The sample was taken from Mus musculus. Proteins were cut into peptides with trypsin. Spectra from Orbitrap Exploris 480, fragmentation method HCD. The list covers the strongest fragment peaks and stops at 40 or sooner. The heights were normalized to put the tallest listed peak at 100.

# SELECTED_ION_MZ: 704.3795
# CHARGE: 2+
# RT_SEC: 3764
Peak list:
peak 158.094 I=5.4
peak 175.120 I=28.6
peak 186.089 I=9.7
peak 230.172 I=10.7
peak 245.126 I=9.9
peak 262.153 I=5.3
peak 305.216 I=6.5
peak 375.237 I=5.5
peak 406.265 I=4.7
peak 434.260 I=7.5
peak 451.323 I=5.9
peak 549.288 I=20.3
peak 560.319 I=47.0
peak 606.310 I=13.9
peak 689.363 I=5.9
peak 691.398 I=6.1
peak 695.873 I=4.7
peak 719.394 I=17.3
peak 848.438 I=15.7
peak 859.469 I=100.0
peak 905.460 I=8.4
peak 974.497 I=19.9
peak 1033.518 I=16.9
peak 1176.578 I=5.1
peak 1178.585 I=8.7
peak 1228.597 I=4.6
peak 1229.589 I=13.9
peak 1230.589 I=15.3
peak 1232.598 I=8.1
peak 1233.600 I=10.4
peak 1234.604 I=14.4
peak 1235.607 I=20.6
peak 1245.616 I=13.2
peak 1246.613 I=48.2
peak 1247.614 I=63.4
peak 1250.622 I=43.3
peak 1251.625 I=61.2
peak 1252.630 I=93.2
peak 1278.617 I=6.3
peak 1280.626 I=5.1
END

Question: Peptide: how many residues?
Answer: Its length is 10 residues.

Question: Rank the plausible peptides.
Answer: [+304.2071]-EDGLEGQISR 99%

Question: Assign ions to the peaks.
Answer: y1-NH3 158.09, y1 175.12, GQ internal 186.09, y2-NH3 245.13, y2 262.15, tag ion 305.22, y3 375.24, a1 406.27, b1 434.26, b2 549.29, y5 560.32, b3 606.31, y6 689.36, a4 691.40, b4 719.39, b5 848.44, y8 859.47, b6 905.46, y9 974.50, b7 1033.52

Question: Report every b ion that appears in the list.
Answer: b1, b2, b3, b4, b5, b6 and b7.

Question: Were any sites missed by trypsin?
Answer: There are none.

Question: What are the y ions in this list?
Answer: y1, y2, y3, y5, y6, y8 and y9.

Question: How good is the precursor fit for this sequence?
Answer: The calculated value is m/z 704.3736, and the resulting error is +8.4 ppm.